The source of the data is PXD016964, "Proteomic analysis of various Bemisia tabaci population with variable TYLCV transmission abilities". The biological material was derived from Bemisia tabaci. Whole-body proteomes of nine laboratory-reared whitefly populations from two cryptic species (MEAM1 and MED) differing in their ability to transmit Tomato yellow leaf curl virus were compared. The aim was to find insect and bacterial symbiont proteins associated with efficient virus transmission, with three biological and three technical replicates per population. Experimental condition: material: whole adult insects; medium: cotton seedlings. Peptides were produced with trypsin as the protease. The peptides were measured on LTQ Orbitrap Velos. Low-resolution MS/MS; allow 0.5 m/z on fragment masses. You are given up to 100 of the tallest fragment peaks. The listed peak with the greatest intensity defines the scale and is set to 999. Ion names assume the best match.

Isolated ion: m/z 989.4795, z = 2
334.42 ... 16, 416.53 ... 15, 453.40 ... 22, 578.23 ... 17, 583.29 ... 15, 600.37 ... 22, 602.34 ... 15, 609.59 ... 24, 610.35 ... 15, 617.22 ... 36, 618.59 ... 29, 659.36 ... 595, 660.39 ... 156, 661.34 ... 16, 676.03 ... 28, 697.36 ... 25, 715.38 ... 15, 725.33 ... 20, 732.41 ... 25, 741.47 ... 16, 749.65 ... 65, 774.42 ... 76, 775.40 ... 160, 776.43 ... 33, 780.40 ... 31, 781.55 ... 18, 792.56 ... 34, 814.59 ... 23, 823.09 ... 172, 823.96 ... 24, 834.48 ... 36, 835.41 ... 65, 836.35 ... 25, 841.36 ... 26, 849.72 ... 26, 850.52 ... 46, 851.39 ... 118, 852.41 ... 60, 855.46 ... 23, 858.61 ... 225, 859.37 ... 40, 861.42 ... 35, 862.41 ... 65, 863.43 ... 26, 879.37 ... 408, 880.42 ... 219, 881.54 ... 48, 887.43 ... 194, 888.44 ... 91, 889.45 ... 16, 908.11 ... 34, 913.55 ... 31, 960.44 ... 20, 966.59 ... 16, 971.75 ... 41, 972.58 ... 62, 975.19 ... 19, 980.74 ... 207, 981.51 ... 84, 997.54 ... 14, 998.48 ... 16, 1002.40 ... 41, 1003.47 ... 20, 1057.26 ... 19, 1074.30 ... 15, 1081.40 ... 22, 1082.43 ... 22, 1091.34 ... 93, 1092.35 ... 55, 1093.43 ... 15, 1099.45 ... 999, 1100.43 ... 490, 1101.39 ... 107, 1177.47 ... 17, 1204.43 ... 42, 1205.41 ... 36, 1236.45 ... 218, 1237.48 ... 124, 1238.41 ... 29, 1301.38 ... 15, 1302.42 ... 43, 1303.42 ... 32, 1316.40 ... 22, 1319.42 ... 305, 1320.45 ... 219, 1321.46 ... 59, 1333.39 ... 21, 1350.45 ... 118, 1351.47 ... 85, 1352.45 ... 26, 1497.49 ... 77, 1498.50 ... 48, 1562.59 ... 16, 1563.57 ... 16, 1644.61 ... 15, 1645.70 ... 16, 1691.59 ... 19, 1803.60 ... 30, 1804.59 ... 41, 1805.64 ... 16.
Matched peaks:
659.36 y5
660.39 y5 M+1
725.33 b6-NH3
774.42 y6
823.09 y13++
851.39 a7
858.61 y14++
861.42 b7-H2O
862.41 b7-NH3
863.43 b7-NH3 M+1
879.37 b7
880.42 b7 M+1
887.43 y7
888.44 y7 M+1
1002.40 y8
1003.47 y8 M+1
1081.40 y9-H2O
1082.43 y9-NH3
1091.34 b9
1092.35 b9 M+1
1099.45 y9
1100.43 y9 M+1
1204.43 b10
1205.41 b10 M+1
1236.45 y10
1237.48 y10 M+1
1302.42 b11-NH3
1303.42 b11-NH3 M+1
1319.42 b11
1320.45 b11 M+1
1350.45 y11
1351.47 y11 M+1
1497.49 y12
1498.50 y12 M+1
1562.59 b13
1563.57 b13 M+1
1803.60 b15
1804.59 b15 M+1
Candidates, best first: {"YVAFFNHPDIDGWQIR": "99%"}
Modifications: none
Chemical formula: C94H128N24O24
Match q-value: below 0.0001
Organism: Bemisia tabaci
Neutral mass: 1976.944 Da
Order not shown by the fragments: Y1-V2, G12-W13, Q14-I15